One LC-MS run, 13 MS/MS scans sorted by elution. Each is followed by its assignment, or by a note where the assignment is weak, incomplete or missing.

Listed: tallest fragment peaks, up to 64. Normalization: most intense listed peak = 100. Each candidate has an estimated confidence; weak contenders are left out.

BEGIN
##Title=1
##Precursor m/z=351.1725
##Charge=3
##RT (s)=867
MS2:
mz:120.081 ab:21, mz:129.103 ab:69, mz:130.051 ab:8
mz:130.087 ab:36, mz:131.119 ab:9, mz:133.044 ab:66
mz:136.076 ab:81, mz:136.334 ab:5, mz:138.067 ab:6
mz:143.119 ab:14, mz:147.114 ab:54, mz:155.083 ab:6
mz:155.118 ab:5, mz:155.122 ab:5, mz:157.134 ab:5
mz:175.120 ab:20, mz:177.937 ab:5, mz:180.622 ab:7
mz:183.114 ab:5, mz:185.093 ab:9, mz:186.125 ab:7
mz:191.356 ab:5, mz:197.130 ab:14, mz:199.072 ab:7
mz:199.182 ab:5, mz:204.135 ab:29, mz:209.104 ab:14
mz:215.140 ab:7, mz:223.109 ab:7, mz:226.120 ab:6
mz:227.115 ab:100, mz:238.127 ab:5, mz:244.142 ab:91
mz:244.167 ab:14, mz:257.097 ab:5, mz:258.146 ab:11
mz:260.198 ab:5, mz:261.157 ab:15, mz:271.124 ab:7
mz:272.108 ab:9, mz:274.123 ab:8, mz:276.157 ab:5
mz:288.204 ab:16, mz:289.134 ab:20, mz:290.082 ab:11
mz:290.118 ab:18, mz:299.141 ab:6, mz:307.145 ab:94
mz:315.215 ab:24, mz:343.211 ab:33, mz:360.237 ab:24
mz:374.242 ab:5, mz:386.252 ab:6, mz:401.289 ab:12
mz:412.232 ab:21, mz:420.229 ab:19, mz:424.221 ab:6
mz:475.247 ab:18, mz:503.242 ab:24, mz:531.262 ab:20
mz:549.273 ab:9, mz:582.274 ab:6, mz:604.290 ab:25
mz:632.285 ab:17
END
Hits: {"SRVC[+57.0215]EIC[+57.0215]K": "firm"}
Theoretical neutral mass: 1050.4950 Da | Protein's organism: Kuenenia stuttgartiensis | Precursor neutral mass: 1050.496 Da | Specificity: one end was not made by the enzyme
Peaks accounted for: 129.103 = y1-H2O | 130.087 = y1-NH3 | 133.044 = imm(C(cam)) | 147.114 = y1 | 227.115 = b2-NH3 | 244.142 = b2 | 274.123 = int. IC[+57.0215] | 289.134 = y2-H2O | 290.082 = int. C[+57.0215]E | 290.118 = y2-NH3 | 307.145 = y2 | 315.215 = a3 | 343.211 = b3 | 420.229 = y3 | 475.247 = a4 | 503.242 = b4 | 531.262 = y4-H2O | 549.273 = y4 | 604.290 = a5 | 632.285 = b5

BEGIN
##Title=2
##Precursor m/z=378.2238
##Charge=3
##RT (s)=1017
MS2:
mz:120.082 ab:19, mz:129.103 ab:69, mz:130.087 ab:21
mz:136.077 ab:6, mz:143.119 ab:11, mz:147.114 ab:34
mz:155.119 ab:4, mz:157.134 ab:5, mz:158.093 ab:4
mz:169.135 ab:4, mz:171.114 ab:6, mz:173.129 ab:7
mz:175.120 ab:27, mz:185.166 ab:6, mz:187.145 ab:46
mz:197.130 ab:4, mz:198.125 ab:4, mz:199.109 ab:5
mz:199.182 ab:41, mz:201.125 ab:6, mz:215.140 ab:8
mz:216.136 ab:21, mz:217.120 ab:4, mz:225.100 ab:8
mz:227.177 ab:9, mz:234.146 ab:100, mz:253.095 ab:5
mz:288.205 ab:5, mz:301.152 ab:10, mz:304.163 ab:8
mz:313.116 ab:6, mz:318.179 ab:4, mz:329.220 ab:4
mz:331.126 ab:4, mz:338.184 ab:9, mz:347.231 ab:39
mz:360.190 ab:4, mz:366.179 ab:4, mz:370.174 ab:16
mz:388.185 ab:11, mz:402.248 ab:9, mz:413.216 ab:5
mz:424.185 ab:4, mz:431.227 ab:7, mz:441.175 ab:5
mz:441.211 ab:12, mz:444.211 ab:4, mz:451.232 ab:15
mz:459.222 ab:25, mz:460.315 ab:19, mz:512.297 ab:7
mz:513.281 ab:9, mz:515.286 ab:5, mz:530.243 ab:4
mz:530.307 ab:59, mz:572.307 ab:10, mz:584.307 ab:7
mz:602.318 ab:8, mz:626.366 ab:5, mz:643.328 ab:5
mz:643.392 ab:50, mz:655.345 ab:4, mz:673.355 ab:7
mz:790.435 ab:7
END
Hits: {"TIKGDSALISK": "firm"}
Theoretical neutral mass: 1131.6499 Da | Precursor neutral mass: 1131.650 Da | Specificity: one end was not made by the enzyme
Peaks accounted for: 129.103 = y1-H2O | 130.087 = y1-NH3 | 147.114 = y1 | 187.145 = a2 | 197.130 = b2-H2O | 215.140 = b2 | 216.136 = y2-H2O | 217.120 = y2-NH3 | 234.146 = y2 | 301.152 = int. KGD | 329.220 = y3-H2O | 331.126 = int. GDSA | 347.231 = y3 | 388.185 = int. KGDS | 460.315 = y4 | 515.286 = b5 | 584.307 = b6-H2O | 602.318 = b6 | 655.345 = b7-H2O | 673.355 = b7 | 790.435 = y8

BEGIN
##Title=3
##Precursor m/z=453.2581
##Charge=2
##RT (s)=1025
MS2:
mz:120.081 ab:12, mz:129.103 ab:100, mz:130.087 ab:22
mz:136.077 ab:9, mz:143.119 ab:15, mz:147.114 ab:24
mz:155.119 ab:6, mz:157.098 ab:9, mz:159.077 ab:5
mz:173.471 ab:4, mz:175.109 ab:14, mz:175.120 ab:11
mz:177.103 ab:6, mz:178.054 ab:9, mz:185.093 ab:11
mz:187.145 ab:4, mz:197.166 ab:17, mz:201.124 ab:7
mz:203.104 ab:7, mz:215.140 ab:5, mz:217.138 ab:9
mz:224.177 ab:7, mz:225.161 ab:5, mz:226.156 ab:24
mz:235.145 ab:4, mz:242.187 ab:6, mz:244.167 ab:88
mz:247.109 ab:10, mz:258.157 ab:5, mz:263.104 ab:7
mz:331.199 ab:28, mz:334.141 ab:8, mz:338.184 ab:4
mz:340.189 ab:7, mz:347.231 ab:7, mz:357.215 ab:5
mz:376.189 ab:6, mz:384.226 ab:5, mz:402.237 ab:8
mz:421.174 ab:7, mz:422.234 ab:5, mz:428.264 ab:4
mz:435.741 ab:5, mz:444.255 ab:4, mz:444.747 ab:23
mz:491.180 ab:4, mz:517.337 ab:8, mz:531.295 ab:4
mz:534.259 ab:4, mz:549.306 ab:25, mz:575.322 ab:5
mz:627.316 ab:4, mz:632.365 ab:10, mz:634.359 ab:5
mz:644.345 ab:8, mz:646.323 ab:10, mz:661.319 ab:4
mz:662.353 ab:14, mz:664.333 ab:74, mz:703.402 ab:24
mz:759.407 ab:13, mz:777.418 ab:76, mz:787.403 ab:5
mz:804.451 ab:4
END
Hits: {"KLDFASPK": "firm"}
Theoretical neutral mass: 904.5018 Da | Protein's organism: Kuenenia stuttgartiensis | Precursor neutral mass: 904.502 Da | Specificity: one end was not made by the enzyme
Peaks accounted for: 120.081 = imm(F) | 129.103 = y1-H2O | 130.087 = y1-NH3 | 147.114 = y1 | 157.098 = int. SP-CO | 159.077 = int. AS | 185.093 = int. SP | 224.177 = b2-H2O | 225.161 = b2-NH3 | 226.156 = y2-H2O | 242.187 = b2 | 244.167 = y2 | 263.104 = int. DF | 331.199 = y3 | 334.141 = int. DFA | 340.189 = b3-NH3 | 357.215 = b3 | 376.189 = int. LDF | 384.226 = y4-H2O | 402.237 = y4 | 421.174 = int. DFAS | 444.255 = prec-H2O++ | 444.747 = prec-NH3++ | 531.295 = y5-H2O | 549.306 = y5 | 575.322 = b5 | 634.359 = a6 | 644.345 = b6-H2O | 646.323 = y6-H2O | 662.353 = b6 | 664.333 = y6 | 759.407 = b7 | 777.418 = y7

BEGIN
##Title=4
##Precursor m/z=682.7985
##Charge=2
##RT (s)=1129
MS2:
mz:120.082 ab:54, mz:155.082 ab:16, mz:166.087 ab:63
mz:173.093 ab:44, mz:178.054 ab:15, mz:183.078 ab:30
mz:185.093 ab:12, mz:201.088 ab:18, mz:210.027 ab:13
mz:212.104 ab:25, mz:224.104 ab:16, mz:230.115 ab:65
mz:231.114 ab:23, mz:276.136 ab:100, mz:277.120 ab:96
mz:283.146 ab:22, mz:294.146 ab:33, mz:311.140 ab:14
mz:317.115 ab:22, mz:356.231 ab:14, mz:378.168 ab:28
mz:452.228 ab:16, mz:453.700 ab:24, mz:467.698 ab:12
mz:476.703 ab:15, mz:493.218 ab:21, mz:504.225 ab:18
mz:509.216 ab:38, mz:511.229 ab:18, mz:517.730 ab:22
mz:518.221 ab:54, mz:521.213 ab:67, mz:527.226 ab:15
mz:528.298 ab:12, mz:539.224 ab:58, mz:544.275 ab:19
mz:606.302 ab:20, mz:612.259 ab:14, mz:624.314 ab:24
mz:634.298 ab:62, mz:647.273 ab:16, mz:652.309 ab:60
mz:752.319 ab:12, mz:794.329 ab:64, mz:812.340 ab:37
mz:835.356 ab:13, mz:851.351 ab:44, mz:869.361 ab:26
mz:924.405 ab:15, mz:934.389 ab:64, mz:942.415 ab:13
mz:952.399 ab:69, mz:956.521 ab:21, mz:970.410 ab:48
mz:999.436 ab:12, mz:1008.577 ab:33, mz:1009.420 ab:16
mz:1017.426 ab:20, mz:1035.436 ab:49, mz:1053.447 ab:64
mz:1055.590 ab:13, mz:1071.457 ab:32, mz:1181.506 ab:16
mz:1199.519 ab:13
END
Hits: {"EAGSGHIC[+57.0215]GTTQF": "firm"}
Theoretical neutral mass: 1363.5827 Da | Precursor neutral mass: 1363.582 Da | Specificity: one end was not made by the enzyme
Peaks accounted for: 120.082 = imm(F) | 166.087 = y1 | 173.093 = a2 | 183.078 = b2-H2O | 201.088 = b2 | 230.115 = a3 | 276.136 = y2-H2O | 277.120 = y2-NH3 | 294.146 = y2 | 378.168 = y3-NH3 | 476.703 = b10-H2O++ | 511.229 = a6 | 521.213 = b6-H2O | 527.226 = b11-H2O++ | 539.224 = b6 | 624.314 = a7 | 634.298 = b7-H2O | 652.309 = b7 | 794.329 = b8-H2O | 812.340 = b8 | 851.351 = b9-H2O | 869.361 = b9 | 942.415 = a10 | 952.399 = b10-H2O | 970.410 = b10 | 1053.447 = b11-H2O | 1071.457 = b11 | 1181.506 = b12-H2O | 1199.519 = b12

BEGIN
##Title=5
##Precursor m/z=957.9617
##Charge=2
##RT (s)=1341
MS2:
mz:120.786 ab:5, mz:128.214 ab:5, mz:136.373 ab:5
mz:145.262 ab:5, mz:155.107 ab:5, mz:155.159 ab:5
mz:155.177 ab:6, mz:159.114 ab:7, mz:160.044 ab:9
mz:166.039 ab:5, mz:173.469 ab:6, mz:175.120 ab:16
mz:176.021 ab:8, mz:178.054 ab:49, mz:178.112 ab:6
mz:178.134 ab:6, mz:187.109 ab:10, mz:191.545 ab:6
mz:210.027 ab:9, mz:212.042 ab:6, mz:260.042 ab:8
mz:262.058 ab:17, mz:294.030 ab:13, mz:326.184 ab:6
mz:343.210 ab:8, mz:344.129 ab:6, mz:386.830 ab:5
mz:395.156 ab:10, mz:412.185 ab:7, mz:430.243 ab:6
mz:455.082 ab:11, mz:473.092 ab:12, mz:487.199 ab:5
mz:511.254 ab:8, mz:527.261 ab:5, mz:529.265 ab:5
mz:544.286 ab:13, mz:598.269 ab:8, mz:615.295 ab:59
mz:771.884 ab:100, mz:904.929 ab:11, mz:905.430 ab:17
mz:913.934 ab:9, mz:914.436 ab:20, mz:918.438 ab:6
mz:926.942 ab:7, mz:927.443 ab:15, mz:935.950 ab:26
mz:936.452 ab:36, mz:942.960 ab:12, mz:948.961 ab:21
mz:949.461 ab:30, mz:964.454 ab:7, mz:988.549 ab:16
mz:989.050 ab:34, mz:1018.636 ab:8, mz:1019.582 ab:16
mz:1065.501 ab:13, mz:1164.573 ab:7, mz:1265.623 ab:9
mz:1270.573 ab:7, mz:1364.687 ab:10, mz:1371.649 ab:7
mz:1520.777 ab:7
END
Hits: {"SVADGVVTVTYQENSPAR plus a sodium ion in place of a proton (+21.982 Da), site not determined": "good"}
Protein's organism: Kuenenia stuttgartiensis | Precursor neutral mass: 1913.909 Da
Peaks accounted for: 159.114 = a2 | 175.120 = y1 | 187.109 = b2 | 326.184 = y3-NH3 | 343.210 = y3 | 395.156 = b4 | 430.243 = y4 | 527.261 = y5-NH3 | 544.286 = y5 | 948.961 = prec-H2O++ | 949.461 = prec-NH3++ | 964.454 = y8 | 1065.501 = y9 | 1164.573 = y10 | 1265.623 = y11 | 1364.687 = y12 | 1371.649 = b13 | 1520.777 = y14

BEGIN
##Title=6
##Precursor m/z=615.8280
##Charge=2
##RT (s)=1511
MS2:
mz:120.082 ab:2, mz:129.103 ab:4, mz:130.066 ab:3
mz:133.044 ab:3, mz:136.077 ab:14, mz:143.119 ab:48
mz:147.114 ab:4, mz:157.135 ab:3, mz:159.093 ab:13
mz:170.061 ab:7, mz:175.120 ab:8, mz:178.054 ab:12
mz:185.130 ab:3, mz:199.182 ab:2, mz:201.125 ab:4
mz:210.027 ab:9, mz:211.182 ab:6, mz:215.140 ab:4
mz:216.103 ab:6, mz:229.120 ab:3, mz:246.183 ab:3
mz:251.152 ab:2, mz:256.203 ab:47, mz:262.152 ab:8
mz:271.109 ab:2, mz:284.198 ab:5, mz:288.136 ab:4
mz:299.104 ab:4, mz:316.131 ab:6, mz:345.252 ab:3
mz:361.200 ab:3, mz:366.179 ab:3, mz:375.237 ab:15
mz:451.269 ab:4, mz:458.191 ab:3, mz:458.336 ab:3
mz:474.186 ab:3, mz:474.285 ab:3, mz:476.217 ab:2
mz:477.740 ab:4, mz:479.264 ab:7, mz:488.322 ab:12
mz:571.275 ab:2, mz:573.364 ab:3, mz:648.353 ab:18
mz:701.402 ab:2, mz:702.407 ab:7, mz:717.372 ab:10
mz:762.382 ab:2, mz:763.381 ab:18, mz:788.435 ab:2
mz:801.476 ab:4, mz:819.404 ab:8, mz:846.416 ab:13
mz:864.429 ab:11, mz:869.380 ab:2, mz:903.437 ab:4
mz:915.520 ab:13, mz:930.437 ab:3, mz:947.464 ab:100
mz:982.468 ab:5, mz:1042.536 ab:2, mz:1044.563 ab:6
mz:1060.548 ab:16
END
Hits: {"WENVEDIVVK": "good"}
Theoretical neutral mass: 1229.6292 Da | Precursor neutral mass: 1229.641 Da
Peaks accounted for: 129.103 = y1-H2O | 147.114 = y1 | 159.093 = imm(W) | 246.183 = y2 | 288.136 = a2 | 316.131 = b2 | 345.252 = y3 | 458.336 = y4 | 573.364 = y5 | 702.407 = y6 | 801.476 = y7 | 869.380 = b7-NH3 | 915.520 = y8 | 1044.563 = y9

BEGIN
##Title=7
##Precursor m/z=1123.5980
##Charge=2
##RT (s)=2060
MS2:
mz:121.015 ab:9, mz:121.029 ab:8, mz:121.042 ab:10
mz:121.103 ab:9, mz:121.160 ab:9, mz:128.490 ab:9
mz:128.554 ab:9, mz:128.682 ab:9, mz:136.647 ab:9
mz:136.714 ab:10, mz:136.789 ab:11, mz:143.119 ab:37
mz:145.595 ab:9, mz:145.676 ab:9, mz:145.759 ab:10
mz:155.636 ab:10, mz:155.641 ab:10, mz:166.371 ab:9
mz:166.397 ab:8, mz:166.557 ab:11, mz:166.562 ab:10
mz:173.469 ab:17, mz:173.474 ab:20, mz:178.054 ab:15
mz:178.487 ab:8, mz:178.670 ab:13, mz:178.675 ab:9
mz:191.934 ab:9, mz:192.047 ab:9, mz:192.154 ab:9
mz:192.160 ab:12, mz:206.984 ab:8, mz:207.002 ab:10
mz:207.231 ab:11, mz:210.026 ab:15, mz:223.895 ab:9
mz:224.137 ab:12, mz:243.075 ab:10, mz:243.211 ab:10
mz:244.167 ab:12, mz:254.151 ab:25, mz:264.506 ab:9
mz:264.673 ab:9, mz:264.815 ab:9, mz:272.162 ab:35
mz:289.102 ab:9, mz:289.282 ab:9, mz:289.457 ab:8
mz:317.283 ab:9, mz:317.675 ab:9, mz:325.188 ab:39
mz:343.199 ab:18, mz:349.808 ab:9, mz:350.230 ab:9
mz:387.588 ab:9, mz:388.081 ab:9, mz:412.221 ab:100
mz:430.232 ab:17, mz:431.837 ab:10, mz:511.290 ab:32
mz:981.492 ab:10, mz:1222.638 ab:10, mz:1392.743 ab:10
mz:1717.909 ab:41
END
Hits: {"[+57.0215]-ITASVPDLGILQDYSLELNK": "tentative"}
Precursor neutral mass: 2245.181 Da
Peaks accounted for: 143.119 = a1 | 244.167 = a2 | 254.151 = b2-H2O | 272.162 = b2 | 325.188 = b3-H2O | 343.199 = b3 | 412.221 = b4-H2O | 430.232 = b4 | 511.290 = b5-H2O | 981.492 = y8 | 1222.638 = y10 | 1392.743 = y12 | 1717.909 = y15

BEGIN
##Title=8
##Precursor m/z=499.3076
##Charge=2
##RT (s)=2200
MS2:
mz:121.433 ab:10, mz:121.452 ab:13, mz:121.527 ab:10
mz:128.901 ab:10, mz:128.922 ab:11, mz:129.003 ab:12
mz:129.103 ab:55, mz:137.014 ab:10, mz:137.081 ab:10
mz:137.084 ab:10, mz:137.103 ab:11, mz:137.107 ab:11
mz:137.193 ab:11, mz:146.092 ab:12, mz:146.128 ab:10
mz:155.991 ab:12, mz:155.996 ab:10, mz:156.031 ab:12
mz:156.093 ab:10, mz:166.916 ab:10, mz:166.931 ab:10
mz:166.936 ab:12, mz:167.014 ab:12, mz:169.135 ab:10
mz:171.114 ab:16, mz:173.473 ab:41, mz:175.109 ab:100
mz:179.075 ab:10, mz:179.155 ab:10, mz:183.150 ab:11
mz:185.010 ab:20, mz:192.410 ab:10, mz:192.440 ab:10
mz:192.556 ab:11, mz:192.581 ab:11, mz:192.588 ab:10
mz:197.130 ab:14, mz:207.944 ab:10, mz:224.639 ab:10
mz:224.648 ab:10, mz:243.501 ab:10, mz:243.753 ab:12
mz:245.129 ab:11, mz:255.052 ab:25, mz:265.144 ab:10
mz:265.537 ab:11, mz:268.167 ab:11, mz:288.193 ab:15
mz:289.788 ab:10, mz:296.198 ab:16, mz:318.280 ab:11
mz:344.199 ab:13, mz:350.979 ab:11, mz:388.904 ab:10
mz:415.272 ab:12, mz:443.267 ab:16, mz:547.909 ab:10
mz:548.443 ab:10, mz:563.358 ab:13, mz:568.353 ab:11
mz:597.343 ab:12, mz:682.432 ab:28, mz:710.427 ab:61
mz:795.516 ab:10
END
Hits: {"FPVVGPILGV": "firm"}
Theoretical neutral mass: 996.6008 Da | Protein's organism: Kuenenia stuttgartiensis | Precursor neutral mass: 996.601 Da | Specificity: one end was not made by the enzyme
Peaks accounted for: 175.109 = y2 | 245.129 = b2 | 268.167 = int. GPI | 288.193 = y3 | 296.198 = int. PVV | 344.199 = b3 | 415.272 = a4 | 443.267 = b4 | 563.358 = int. PVVGPI | 597.343 = b6 | 682.432 = a7 | 710.427 = b7

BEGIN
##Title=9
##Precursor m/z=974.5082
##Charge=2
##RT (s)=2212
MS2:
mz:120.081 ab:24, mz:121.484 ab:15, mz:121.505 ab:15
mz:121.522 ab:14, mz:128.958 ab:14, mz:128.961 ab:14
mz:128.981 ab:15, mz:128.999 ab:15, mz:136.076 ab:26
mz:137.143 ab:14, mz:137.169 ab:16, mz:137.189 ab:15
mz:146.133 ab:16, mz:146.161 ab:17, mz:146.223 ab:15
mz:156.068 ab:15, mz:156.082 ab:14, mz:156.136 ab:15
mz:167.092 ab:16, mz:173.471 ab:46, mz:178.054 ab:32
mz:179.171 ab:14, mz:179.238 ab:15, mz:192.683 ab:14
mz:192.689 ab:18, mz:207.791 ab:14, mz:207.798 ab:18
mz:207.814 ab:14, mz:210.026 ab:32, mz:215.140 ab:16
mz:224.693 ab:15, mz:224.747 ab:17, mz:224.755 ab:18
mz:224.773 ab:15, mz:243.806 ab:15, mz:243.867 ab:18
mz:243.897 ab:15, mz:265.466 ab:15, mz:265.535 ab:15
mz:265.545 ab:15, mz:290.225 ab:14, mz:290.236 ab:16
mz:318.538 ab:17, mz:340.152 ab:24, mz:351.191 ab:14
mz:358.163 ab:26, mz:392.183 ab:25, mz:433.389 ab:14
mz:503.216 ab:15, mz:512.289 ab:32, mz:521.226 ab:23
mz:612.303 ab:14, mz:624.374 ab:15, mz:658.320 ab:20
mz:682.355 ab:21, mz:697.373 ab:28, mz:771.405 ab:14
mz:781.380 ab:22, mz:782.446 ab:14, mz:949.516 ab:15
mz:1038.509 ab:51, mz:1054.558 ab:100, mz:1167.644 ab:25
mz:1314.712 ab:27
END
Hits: {"EIDYLFLPSVINLTHSS": "good"}
Theoretical neutral mass: 1946.9989 Da | Precursor neutral mass: 1947.002 Da | Specificity: one end was not made by the enzyme
Peaks accounted for: 120.081 = imm(F) | 136.076 = imm(Y) | 215.140 = a2 | 340.152 = b3-H2O | 358.163 = b3 | 392.183 = int. IDY | 503.216 = b4-H2O | 521.226 = b4 | 624.374 = int. PSVINL | 658.320 = y6 | 771.405 = y7 | 781.380 = b6 | 1054.558 = y10 | 1167.644 = y11 | 1314.712 = y12

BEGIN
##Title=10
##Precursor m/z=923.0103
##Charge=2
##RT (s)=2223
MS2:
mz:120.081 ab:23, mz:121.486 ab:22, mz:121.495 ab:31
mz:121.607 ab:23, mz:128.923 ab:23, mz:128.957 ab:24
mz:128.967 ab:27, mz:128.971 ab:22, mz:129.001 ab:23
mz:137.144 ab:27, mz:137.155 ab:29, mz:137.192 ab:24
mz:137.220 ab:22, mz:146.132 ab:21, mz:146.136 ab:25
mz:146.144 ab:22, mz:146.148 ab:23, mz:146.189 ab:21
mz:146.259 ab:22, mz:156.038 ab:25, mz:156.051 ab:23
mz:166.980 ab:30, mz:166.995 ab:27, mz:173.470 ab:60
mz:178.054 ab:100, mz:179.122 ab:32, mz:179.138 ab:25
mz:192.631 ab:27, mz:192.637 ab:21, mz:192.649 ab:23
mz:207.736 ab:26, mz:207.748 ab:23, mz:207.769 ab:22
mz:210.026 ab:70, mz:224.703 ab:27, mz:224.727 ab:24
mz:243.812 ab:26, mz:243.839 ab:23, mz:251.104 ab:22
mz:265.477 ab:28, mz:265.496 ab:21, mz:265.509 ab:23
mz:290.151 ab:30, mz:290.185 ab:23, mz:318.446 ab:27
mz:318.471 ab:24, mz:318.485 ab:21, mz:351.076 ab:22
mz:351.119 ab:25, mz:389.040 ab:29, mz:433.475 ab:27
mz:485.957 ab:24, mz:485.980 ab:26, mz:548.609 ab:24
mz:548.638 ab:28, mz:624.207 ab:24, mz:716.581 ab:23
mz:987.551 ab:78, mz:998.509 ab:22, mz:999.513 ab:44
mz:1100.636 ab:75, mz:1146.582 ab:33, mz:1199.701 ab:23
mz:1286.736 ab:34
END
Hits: {"ISNPFSVLGSIAILREE": "fair"}
Precursor neutral mass: 1844.006 Da
Peaks accounted for: 120.081 = imm(F) | 987.551 = y9 | 1100.636 = y10 | 1199.701 = y11 | 1286.736 = y12

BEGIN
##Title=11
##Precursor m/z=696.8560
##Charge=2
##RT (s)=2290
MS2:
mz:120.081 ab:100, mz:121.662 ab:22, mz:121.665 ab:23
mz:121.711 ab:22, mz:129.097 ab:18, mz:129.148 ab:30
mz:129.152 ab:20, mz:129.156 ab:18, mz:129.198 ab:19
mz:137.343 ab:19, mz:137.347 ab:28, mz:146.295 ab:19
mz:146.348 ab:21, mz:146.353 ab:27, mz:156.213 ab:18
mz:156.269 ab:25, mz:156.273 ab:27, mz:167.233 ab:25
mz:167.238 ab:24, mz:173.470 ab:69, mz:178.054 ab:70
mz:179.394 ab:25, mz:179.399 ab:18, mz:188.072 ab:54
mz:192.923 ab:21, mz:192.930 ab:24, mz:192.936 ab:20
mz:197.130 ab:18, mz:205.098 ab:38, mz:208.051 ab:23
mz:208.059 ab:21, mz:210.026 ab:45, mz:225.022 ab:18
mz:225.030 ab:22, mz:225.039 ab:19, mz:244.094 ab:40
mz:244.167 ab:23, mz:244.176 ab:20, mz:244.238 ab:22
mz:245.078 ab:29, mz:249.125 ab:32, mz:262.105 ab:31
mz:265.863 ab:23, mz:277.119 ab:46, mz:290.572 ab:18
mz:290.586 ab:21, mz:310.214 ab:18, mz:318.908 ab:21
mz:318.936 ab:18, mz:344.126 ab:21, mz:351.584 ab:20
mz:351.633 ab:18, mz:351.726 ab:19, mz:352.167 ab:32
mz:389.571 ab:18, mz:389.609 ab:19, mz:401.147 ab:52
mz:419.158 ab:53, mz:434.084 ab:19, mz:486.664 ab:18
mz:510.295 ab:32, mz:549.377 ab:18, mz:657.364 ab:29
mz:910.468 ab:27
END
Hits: no peptide assigned
Precursor neutral mass: 1391.697 Da

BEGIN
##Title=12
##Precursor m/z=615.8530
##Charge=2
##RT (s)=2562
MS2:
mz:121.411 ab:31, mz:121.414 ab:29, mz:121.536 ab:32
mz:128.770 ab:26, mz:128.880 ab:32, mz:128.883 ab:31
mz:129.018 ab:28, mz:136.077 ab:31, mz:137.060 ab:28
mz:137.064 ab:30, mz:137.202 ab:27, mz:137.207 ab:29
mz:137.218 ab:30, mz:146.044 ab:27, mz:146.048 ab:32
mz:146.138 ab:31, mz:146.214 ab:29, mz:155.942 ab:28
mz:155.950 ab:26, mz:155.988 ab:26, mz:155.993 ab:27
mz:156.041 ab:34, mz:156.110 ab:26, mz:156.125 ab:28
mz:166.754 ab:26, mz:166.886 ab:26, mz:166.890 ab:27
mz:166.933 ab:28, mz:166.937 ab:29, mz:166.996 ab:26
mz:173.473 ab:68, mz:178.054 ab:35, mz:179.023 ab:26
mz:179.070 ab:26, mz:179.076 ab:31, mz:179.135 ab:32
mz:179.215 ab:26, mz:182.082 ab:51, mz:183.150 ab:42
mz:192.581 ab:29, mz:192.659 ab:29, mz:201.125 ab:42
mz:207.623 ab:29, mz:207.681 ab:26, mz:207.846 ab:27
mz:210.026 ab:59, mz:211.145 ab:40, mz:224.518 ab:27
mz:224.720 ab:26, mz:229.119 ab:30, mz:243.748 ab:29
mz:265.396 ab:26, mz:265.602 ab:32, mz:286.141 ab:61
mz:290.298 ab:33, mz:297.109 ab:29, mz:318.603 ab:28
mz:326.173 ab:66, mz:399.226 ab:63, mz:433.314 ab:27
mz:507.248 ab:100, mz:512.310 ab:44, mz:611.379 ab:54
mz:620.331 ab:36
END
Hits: {"DLGILVIPLDY": "firm"}
Theoretical neutral mass: 1229.6907 Da | Precursor neutral mass: 1229.691 Da | Specificity: one end was not made by the enzyme
Peaks accounted for: 136.077 = imm(Y) | 182.082 = y1 | 201.125 = a2 | 229.119 = b2 | 286.141 = b3 | 297.109 = y2 | 326.173 = int. PLD | 399.226 = b4 | 507.248 = y4 | 512.310 = b5 | 611.379 = b6 | 620.331 = y5

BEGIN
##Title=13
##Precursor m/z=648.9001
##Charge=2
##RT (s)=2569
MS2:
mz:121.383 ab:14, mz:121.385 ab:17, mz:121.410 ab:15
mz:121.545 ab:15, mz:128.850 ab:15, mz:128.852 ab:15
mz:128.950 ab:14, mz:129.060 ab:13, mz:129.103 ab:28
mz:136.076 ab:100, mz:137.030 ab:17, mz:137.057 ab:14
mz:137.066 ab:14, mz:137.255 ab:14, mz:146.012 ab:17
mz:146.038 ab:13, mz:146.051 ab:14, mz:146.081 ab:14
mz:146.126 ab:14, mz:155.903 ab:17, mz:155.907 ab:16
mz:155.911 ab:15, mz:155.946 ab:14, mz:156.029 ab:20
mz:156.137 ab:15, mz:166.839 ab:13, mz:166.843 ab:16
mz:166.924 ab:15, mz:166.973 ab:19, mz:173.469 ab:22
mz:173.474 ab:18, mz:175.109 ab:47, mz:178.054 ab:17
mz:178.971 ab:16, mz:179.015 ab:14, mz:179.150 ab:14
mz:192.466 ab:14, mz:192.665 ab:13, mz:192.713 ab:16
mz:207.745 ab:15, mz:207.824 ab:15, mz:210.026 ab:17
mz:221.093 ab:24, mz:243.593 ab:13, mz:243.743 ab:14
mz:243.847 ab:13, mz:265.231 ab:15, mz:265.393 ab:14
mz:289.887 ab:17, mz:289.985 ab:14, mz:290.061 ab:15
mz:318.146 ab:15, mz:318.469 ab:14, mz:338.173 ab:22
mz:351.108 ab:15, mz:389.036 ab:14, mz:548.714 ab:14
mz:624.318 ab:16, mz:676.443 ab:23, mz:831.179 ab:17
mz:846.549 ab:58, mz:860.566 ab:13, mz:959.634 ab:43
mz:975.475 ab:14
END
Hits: {"VPVIGPILGLYGV": "fair"}
Precursor neutral mass: 1295.786 Da
Peaks accounted for: 136.076 = imm(Y) | 175.109 = y2 | 338.173 = y3 | 676.443 = b7 | 846.549 = b9 | 959.634 = b10

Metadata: Species of origin: Candidatus Kuenenia stuttgartensis. Digestion enzyme: trypsin. Data were collected with HCD fragmentation on Orbitrap Fusion.